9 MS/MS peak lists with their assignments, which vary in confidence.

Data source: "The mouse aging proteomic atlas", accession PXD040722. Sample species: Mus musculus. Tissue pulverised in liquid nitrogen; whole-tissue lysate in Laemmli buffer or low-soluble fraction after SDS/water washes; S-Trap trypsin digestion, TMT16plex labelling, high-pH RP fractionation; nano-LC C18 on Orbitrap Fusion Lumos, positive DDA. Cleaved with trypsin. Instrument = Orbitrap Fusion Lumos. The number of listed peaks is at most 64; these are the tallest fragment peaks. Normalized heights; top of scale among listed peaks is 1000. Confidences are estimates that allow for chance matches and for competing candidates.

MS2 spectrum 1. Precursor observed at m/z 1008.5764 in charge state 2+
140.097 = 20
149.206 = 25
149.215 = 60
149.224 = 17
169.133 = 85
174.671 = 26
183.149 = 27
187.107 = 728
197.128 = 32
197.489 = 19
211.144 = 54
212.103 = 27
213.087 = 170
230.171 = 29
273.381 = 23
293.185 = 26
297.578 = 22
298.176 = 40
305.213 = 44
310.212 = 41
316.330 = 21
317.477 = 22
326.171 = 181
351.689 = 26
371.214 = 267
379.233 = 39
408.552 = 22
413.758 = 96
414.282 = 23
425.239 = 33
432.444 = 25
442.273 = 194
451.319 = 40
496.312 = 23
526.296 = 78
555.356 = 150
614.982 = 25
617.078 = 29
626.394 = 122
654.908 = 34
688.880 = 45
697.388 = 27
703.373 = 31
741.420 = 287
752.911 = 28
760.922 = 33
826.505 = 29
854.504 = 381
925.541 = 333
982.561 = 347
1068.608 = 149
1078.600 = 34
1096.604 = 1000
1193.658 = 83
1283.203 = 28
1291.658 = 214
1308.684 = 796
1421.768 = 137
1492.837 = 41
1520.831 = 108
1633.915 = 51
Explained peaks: 169.133 int. PV-CO; 183.149 int. LP-CO; 187.107 y2; 197.128 int. PV; 211.144 int. LP; 212.103 int. NP; 213.087 int. PD; 305.213 intact tag; 310.212 int. VLP; 326.171 int. PDL; 414.282 a1; 425.239 int. PDLV; 442.273 b1; 496.312 y5; 555.356 b2; 626.394 b3; 741.420 b4; 760.922 b12(2+); 826.505 a5; 854.504 b5; 925.541 b6; 982.561 b7; 1068.608 a8; 1078.600 b8-H2O; 1096.604 b8; 1193.658 b9; 1291.658 b10-NH3; 1308.684 b10; 1421.768 b11; 1492.837 a12; 1520.831 b12; 1633.915 b13
Likeliest peptide: (+304.21)-HIADLAGNPDLVLPVPA
Reliability: very strong, 99%
Chemical formula: C86[13C]7H151N21[15N]2O26; Protein match: Beta-enolase (Eno3, P21550); Location: 133-149; Organism: Mus musculus; Observed mass: 2015.138 Da

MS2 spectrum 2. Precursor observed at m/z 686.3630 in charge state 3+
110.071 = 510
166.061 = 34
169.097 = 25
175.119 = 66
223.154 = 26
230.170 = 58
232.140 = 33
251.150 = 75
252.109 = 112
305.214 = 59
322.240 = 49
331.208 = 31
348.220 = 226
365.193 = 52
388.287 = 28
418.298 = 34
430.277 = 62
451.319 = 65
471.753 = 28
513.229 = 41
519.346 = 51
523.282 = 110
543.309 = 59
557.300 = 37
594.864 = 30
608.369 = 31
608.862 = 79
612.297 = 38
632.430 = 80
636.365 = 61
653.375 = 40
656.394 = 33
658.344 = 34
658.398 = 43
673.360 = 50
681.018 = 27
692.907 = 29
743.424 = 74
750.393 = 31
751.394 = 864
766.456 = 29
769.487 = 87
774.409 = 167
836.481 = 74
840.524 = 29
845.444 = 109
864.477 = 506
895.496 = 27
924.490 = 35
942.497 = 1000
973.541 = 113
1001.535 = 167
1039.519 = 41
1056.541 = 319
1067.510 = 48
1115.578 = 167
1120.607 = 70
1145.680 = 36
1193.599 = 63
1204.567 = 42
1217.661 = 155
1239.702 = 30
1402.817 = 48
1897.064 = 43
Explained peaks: 110.071 imm(H); 169.097 int. PA; 175.119 y1; 223.154 int. IH-CO; 232.140 y2; 251.150 int. IH; 252.109 int. HN; 305.214 intact tag; 331.208 y3; 365.193 int. IHN; 430.277 y4; 471.753 y9(2+); 513.229 int. PATNE; 523.282 b1; 608.369 a2; 612.297 int. PATNEV; 636.365 b2; 673.360 y6; 751.394 b3; 774.409 y7; 836.481 a4; 845.444 y8; 864.477 b4; 924.490 y9-H2O; 942.497 y9; 973.541 a5; 1001.535 b5; 1039.519 y10-NH3; 1056.541 y10; 1115.578 b6; 1193.599 y11
Likeliest peptide: (+304.21)-W(+31.99)IDIHNPATNEVVGR
Reliability: strong, 90%
Chemical formula: C84[13C]7H142N24[15N]2O28; Protein match: Methylmalonate-semialdehyde/malonate-semialdehyde dehydrogenase [acylating], mitochondrial (Aldh6a1, Q9EQ20); Location: 56-70; Organism: Mus musculus; Observed mass: 2056.067 Da

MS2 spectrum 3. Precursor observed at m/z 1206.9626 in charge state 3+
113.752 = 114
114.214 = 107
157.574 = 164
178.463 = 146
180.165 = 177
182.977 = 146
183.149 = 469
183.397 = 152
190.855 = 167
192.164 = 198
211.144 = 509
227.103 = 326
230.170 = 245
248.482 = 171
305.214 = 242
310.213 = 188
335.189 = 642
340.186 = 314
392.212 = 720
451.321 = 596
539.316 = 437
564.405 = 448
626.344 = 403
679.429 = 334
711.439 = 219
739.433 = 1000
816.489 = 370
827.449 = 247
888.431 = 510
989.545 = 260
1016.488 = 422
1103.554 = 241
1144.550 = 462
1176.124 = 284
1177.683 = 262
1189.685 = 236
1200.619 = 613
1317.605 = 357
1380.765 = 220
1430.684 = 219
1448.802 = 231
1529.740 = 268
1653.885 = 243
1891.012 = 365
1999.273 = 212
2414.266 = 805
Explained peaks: 305.214 intact tag; 310.213 int. IVP; 340.186 int. PEI; 451.321 y1; 539.316 b2; 564.405 y2; 626.344 b3; 679.429 y3; 711.439 a4; 739.433 b4; 816.489 y4; 888.431 b5; 1016.488 b6; 1144.550 b7; 1200.619 y8
Likeliest peptide: [+304.2071]-YASIC[+45.9877]QQN[+0.9840]GIVPIVEPEILPDGDHDLK[+304.2071]
Reliability: strong, 90%
Observed mass: 3617.866 Da

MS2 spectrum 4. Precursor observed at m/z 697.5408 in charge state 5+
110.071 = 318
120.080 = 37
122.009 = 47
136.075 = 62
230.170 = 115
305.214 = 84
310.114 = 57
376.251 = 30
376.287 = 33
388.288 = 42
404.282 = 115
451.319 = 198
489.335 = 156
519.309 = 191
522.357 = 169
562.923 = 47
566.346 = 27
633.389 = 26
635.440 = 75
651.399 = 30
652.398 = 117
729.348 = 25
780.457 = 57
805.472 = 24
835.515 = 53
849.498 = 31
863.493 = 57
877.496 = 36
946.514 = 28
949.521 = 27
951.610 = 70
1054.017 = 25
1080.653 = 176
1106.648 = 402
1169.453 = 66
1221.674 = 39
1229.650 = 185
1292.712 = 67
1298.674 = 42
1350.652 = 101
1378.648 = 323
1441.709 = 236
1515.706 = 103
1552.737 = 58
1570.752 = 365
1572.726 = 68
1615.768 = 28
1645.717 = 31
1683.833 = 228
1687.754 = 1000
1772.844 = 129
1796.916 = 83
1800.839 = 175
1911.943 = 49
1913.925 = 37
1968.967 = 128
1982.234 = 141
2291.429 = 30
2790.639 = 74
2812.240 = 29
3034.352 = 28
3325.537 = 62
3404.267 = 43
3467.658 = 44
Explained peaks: 110.071 imm(H); 305.214 intact tag; 310.114 int. HGD; 376.287 a1; 404.282 b1; 451.319 y1; 519.309 b2; 522.357 y2; 635.440 y3; 835.515 y5; 951.610 b3; 1080.653 b4; 1106.648 y7; 1221.674 y8; 1229.650 b5; 1292.712 y9; 1350.652 a6; 1378.648 b6; 1441.709 y10; 1515.706 b7; 1552.737 y11-H2O; 1570.752 y11; 1572.726 b8; 1683.833 y12; 1687.754 b9; 1772.844 a10; 1796.916 y13; 1800.839 b10; 1911.943 y14; 1913.925 b11; 1968.967 y15
Likeliest peptide: [+304.2071]-VN[+0.9840]K[+304.2071]EC[+45.9877]C[+45.9877]HGDLLEC[+45.9877]ADDRAELAK[+304.2071]
Reliability: strong, 90%
Protein match: Albumin (Alb, P07724); Location: 265-286; Organism: Mus musculus; Observed mass: 3482.668 Da

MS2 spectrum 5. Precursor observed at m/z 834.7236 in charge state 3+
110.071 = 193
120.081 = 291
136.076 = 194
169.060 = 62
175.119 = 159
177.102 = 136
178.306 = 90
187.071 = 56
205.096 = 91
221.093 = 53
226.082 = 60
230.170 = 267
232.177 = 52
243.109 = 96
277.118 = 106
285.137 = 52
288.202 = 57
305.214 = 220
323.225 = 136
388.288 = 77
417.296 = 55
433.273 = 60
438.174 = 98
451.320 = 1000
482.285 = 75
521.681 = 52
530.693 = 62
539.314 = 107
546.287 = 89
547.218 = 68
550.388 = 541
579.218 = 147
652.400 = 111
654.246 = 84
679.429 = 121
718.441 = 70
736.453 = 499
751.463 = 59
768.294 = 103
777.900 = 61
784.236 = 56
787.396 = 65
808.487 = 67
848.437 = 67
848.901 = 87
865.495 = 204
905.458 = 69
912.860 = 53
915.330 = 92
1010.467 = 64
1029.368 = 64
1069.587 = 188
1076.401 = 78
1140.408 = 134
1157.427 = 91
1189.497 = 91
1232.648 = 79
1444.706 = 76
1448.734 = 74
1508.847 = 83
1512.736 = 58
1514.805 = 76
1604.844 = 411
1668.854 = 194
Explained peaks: 110.071 imm(H); 120.081 imm(F); 136.076 imm(Y); 169.060 int. EG-H2O; 177.102 int. GF-CO; 187.071 int. EG; 205.096 int. GF; 221.093 int. YG; 243.109 int. NQ; 277.118 int. FE; 305.214 intact tag; 438.174 b4; 451.320 y1; 550.388 y2; 579.218 b10(2+); 654.246 b6; 679.429 y3; 718.441 y4-H2O; 736.453 y4; 768.294 b7; 865.495 y5; 915.330 b8; 1029.368 b9; 1069.587 y7; 1140.408 b10-NH3; 1157.427 b10; 1232.648 y8
Likeliest peptide: GNHETDNM(+15.99)NQIYGFEGEVK(+304.21)
Reliability: very strong, 99%
Chemical formula: C100[13C]7H161N27[15N]2O38S; Protein match: Serine/threonine-protein phosphatase 5 (Ppp5c, Q60676); Location: 302-320; Organism: Mus musculus; Observed mass: 2501.149 Da

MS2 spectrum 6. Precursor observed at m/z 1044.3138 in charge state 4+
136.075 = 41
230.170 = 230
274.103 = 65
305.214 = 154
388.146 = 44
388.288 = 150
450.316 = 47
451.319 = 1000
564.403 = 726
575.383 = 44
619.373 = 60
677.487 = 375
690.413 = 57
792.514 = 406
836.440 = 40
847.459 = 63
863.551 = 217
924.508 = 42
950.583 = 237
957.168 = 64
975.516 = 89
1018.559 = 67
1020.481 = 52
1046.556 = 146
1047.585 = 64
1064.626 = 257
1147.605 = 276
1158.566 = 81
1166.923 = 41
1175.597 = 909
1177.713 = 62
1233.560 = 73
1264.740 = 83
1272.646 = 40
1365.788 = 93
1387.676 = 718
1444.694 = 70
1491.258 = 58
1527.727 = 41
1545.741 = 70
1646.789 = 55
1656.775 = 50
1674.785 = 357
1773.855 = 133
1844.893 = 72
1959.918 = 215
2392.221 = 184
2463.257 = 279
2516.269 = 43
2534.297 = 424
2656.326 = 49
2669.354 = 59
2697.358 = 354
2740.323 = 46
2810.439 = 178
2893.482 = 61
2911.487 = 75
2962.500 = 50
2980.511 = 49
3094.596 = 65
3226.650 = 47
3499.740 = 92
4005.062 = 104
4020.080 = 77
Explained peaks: 136.075 imm(Y); 274.103 int. DGT; 305.214 intact tag; 388.146 int. NSAD; 451.319 y1; 564.403 y2; 575.383 int. K(+304.21)AA; 619.373 int. ADK(+304.21); 677.487 y3; 690.413 int. ADK(+304.21)A; 792.514 y4; 847.459 b4; 863.551 y5; 950.583 y6; 975.516 b5; 1018.559 a6; 1046.556 b6; 1064.626 y7; 1147.605 a7; 1158.566 b7-NH3; 1175.597 b7; 1177.713 y8; 1272.646 b8; 1387.676 b9; 1444.694 b10; 1527.727 b11-H2O; 1545.741 b11; 1646.789 a12; 1656.775 b12-H2O; 1674.785 b12; 1773.855 b13; 1844.893 b14; 1959.918 b15; 2392.221 b16; 2463.257 b17; 2516.269 b18-H2O; 2534.297 b18; 2669.354 a19; 2697.358 b19; 2810.439 b20
Likeliest peptide: (+304.21)-QREEQAEPDGTEVADK(+304.21)AAYLQGLNSADLLK(+304.21) selected as M+2
Reliability: very strong, 98%
Chemical formula: C162[13C]21H298N42[15N]6O61; Protein match: Myosin-2 (Myh2, G3UW82); Location: 371-400; Organism: Mus musculus; Observed mass: 4173.226 Da (M+2 peak)

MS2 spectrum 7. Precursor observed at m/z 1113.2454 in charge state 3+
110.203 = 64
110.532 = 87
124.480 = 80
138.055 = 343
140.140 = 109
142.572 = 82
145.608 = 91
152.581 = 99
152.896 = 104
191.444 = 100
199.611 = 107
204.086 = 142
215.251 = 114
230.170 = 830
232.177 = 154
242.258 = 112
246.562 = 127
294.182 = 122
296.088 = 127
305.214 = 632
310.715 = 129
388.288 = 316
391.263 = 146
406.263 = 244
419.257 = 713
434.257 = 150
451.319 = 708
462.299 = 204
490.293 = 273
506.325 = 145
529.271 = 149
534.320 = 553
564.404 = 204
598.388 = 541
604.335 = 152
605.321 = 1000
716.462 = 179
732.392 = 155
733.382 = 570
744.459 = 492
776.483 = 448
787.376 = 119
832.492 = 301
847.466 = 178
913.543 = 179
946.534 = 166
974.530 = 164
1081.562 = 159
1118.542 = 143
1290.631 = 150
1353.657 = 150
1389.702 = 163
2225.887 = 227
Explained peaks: 305.214 intact tag; 391.263 a1; 419.257 b1; 451.319 y1; 462.299 a2; 490.293 b2; 598.388 y2; 605.321 b3; 733.382 b4; 832.492 y4; 946.534 y5; 974.530 b6; 1081.562 y12(2+); 1290.631 b9; 1353.657 y8; 1389.702 b10
Likeliest peptide: (+304.21)-NAN(+0.98)QIQSDNVYK(+304.21)DEYNSFFK(+304.21)
Reliability: strong, 95%
Chemical formula: C131[13C]21H228N30[15N]6O47; Protein match: Nebulin (Neb, A0A571BF58); Location: 1421-1440; Organism: Mus musculus; Observed mass: 3336.714 Da

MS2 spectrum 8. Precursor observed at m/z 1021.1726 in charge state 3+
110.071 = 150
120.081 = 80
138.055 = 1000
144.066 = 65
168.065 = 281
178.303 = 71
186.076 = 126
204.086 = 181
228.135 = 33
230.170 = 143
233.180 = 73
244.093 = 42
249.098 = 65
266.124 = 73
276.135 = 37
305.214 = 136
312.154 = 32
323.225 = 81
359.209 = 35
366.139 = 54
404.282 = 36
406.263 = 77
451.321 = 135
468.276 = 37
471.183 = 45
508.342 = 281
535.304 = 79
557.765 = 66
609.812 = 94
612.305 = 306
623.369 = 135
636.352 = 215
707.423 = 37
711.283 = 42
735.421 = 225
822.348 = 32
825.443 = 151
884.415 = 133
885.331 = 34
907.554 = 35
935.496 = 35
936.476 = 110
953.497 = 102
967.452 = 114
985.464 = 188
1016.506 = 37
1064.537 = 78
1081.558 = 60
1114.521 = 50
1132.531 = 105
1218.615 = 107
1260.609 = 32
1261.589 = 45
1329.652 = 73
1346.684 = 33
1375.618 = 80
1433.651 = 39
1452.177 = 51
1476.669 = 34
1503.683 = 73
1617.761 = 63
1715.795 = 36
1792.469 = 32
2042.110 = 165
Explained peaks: 110.071 imm(H); 120.081 imm(F); 228.135 int. VQ; 244.093 int. QD; 266.124 int. QH; 276.135 int. FQ; 305.214 intact tag; 406.263 b1; 451.321 y1; 508.342 y2; 535.304 b2; 609.812 y7(2+); 623.369 y3; 636.352 b3; 707.423 a4; 735.421 b4; 825.443 y4; 884.415 b5; 935.496 y5-H2O; 936.476 y5-NH3; 953.497 y5; 967.452 b6-H2O; 985.464 b6; 1064.537 y6-NH3; 1081.558 y6; 1114.521 b7-H2O; 1132.531 b7; 1218.615 y7; 1329.652 y8-NH3; 1346.684 y8; 1375.618 b9; 1503.683 b11
Likeliest peptide: [+304.2071]-TETVC[+45.9877]TFQDGALVQHQQW[+15.9949]DGK[+304.2071]
Reliability: weak, 40%
Observed mass: 3060.496 Da

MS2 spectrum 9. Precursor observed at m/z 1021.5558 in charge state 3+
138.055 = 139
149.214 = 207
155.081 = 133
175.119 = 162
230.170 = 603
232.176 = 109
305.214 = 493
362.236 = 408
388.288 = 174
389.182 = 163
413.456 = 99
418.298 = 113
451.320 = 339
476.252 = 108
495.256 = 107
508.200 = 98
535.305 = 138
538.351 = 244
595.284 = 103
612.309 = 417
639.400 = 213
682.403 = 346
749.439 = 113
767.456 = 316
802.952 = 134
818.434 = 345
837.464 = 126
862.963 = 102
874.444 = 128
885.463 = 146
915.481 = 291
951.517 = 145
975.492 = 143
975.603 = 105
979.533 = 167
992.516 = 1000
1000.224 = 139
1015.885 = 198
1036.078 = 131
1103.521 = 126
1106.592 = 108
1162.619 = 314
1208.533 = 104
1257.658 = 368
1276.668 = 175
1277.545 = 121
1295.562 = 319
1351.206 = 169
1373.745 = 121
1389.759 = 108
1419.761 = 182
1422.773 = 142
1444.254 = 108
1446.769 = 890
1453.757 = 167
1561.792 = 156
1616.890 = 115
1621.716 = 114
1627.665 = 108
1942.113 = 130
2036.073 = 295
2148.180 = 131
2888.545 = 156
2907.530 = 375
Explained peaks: 175.119 y1; 305.214 intact tag; 362.236 b1; 595.284 y6-NH3; 612.309 y6; 837.464 b13(2+); 915.481 b8; 975.492 y10-NH3; 979.533 b16(2+); 992.516 y10; 1015.885 p-NH3(3+); 1036.078 b17(2+); 1162.619 y12; 1276.668 y13; 1351.206 y26(2+); 1389.759 y14; 1446.769 y15; 1561.792 y16; 1616.890 b12; 2148.180 y19; 2888.545 b26
Likeliest peptide: (+304.21)-GPPGSAGSPGK(+304.21)DGLNGLP(+15.99)GPIGP(+15.99)P(+15.99)GPR
Reliability: very weak, 15%
Not ruled out: (+304.21)-GPPGSAGSPGK(+304.21)DGLNGLP(+15.99)GPIGPP(+15.99)GP(+15.99)R (very weak, 15%)
Observed mass: 3061.646 Da